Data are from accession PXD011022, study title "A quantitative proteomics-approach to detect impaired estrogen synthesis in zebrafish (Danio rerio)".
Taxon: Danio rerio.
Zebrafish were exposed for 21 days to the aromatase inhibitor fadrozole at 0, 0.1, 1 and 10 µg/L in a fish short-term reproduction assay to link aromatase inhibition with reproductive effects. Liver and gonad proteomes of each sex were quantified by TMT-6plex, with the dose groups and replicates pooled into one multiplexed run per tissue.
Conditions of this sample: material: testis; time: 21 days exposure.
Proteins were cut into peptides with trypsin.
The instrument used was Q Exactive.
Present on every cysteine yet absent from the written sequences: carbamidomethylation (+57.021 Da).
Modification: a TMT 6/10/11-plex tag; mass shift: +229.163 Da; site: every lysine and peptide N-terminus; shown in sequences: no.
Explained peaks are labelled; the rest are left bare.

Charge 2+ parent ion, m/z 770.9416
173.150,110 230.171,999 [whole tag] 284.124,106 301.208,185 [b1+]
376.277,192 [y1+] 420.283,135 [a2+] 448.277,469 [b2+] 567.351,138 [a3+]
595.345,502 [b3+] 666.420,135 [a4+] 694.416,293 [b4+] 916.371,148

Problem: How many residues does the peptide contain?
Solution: Number of residues: 9.

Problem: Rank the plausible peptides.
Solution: AFFVIDQDK [secure]

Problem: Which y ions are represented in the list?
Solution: y1.

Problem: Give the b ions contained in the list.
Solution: b1, b2, b3 and b4.

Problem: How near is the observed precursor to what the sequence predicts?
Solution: That is an error of -1.1 ppm, since the calculated m/z is 770.9424.